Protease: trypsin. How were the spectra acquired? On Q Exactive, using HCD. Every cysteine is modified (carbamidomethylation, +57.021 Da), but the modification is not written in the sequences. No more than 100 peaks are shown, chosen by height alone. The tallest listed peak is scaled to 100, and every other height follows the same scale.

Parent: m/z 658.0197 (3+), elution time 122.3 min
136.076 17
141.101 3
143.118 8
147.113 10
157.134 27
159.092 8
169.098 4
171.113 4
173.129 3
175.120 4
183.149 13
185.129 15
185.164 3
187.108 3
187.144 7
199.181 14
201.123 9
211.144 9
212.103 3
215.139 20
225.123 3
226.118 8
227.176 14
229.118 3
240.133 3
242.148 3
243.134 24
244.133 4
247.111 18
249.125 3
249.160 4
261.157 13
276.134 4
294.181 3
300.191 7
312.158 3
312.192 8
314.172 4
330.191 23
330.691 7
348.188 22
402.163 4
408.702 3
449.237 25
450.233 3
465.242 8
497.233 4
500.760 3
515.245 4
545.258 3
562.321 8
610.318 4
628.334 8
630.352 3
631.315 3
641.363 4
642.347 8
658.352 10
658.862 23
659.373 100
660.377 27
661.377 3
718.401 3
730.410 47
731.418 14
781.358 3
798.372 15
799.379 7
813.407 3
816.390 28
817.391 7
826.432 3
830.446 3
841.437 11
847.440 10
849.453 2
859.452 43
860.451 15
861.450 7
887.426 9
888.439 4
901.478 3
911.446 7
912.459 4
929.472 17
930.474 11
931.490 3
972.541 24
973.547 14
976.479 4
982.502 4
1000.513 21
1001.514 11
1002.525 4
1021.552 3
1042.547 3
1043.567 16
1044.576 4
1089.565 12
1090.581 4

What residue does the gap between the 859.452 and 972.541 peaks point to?
Between the peaks lies a gap of 113.089, matching leucine or isoleucine (L/I), for which the residue mass is 113.084.

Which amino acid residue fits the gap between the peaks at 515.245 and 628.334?
Taking the difference yields 113.089, in agreement with leucine or isoleucine (L/I), residue mass 113.084.

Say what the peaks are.
147.113 (y1) | 261.157 (y2) | 348.188 (y3) | 449.237 (y4) | 225.123 (y4++) | 562.321 (y5) | 330.191 (y6++) | 730.410 (y7) | 859.452 (y8) | 972.541 (y9) | 1043.567 (y10) | 215.139 (b2) | 515.245 (b5) | 628.334 (b6) | 816.390 (b8) | 929.472 (b9) | 1000.513 (b10) | 244.133 (y2-NH3) | 641.363 (y6-H2O) | 642.347 (y6-NH3) | 841.437 (y8-H2O) | 497.233 (b5-H2O) | 610.318 (b6-H2O) | 798.372 (b8-H2O) | 982.502 (b10-H2O) | 187.144 (a2) | 901.478 (a9) | 141.101 (internal AP-CO) | 143.118 (internal GI-CO) | 157.134 (internal IA-CO) | 169.098 (internal AP) | 171.113 (internal GI) | 183.149 (internal PL-CO) | 185.129 (internal IA) | 201.123 (internal DI-CO) | 211.144 (internal PL) | 229.118 (internal DI) | 242.148 (internal GIA) | 243.134 (internal LE) | 294.181 (internal PLT-H2O) | 312.192 (internal PLT) | 314.172 (internal ALE) | 402.163 (internal TGQD) | 330.691 (y6++ isotope) | 731.418 (y7 isotope) | 799.379 (b8-H2O isotope) | 817.391 (b8 isotope) | 860.451 (y8 isotope) | 861.450 (y8 2nd isotope) | 930.474 (b9 isotope) | 973.547 (y9 isotope) | 1001.514 (b10 isotope) | 1002.525 (b10 2nd isotope) | 1044.576 (y10 isotope)

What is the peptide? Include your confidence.
LTGQDIMGIALEAPLTSNK
Posterior probability: 99%

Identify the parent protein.
leucine--tRNA ligase (NEMVEDRAFT_v1g107058, A7S766), residues 225 to 243.

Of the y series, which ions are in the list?
y1, y2, y3, y4, y5, y6, y7, y8, y9 and y10.